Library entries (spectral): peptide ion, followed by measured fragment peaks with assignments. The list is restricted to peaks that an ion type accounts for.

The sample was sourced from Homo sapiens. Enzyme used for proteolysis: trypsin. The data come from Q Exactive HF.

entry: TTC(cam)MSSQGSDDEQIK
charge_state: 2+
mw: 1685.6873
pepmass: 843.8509
Mz: [147.113, 175.108, 185.093, 203.103, 219.080, 260.198, 262.087, 264.083, 292.080, 345.124, 361.104, 363.134, 370.249, 375.117, 379.112, 388.257, 517.300, 632.329, 747.352, 834.391, 891.407, 1002.437, 1019.475, 1088.493, 1106.494, 1175.526, 1193.527, 1306.565, 1324.577, 1467.556, 1484.598]
h: [15, 19, 16, 9, 6, 21, 7, 32, 24, 41, 6, 33, 6, 5, 16, 9, 20, 21, 18, 21, 91, 38, 7, 5, 68, 8, 100, 6, 40, 6, 16]
annotation: ["y(1)", "a(2)", "b(2)-H2O", "b(2)", "MS internal", "y(2)", "TC(cam) internal", "C(cam)M-CO internal", "C(cam)M internal", "b(3)-H2O", "C(cam)MS-H2O internal", "b(3)", "y(3)-H2O", "GSDD internal", "C(cam)MS internal", "y(3)", "y(4)", "y(5)", "y(6)", "y(7)", "y(8)", "y(9)-NH3", "y(9)", "y(10)-H2O", "y(10)", "y(11)-H2O", "y(11)", "y(12)-H2O", "y(12)", "y(13)-NH3", "y(13)"]
Reliability: high, 99%

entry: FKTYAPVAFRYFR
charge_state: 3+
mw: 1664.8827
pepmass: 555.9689
Mz: [158.092, 175.119, 243.133, 270.648, 306.162, 354.692, 540.283, 611.324, 708.379, 779.452, 807.441, 842.435, 859.448]
h: [6, 60, 5, 4, 7, 9, 22, 7, 100, 8, 21, 6, 53]
annotation: ["y(1)-NH3", "y(1)", "y(3)^2", "b(4)^2", "b(5)^2", "b(6)^2", "b(4)", "b(5)", "b(6)", "a(7)", "b(7)", "y(6)-NH3", "y(6)"]
Reliability: fairly high, 95%

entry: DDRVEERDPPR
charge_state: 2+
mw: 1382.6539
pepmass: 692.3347
Mz: [157.108, 175.119, 351.213, 352.200, 369.224, 615.276, 634.818, 683.328, 683.819, 744.311, 882.410, 900.415, 997.437, 998.417, 1015.441]
h: [1, 16, 7, 2, 100, 1, 1, 6, 3, 4, 1, 4, 8, 12, 22]
annotation: ["y(1)-H2O", "y(1)", "y(3)-H2O", "y(3)-NH3", "y(3)", "b(5)", "y(10)^2", "precursor-H2O^2", "precursor-NH3^2", "b(6)", "b(7)-H2O", "b(7)", "b(8)-H2O", "b(8)-NH3", "b(8)"]
Reliability: high, 99%

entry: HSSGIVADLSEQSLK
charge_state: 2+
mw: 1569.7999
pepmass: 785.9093
Mz: [147.113, 197.103, 207.087, 225.097, 258.144, 260.197, 294.118, 347.229, 369.153, 454.239, 464.227, 475.289, 482.233, 553.310, 581.304, 652.340, 691.362, 776.901, 804.449, 880.452, 919.474, 990.506, 1078.515, 1089.581, 1096.531, 1259.686, 1293.608, 1311.611, 1328.701, 1346.717, 1433.749]
h: [41, 18, 15, 100, 9, 19, 6, 18, 13, 27, 12, 17, 27, 7, 21, 12, 24, 25, 32, 12, 24, 41, 13, 54, 14, 16, 11, 11, 11, 66, 44]
annotation: ["y(1)", "a(2)", "b(2)-H2O", "b(2)", "SGI internal", "y(2)", "b(3)-H2O", "y(3)", "b(4)", "a(5)", "b(5)-H2O", "y(4)", "b(5)", "a(6)", "b(6)", "b(7)", "y(6)", "precursor-H2O^2", "y(7)", "b(9)", "y(8)", "y(9)", "b(11)-H2O", "y(10)", "b(11)", "y(12)", "b(13)-H2O", "b(13)", "y(13)-H2O", "y(13)", "y(14)"]
Reliability: high, 99%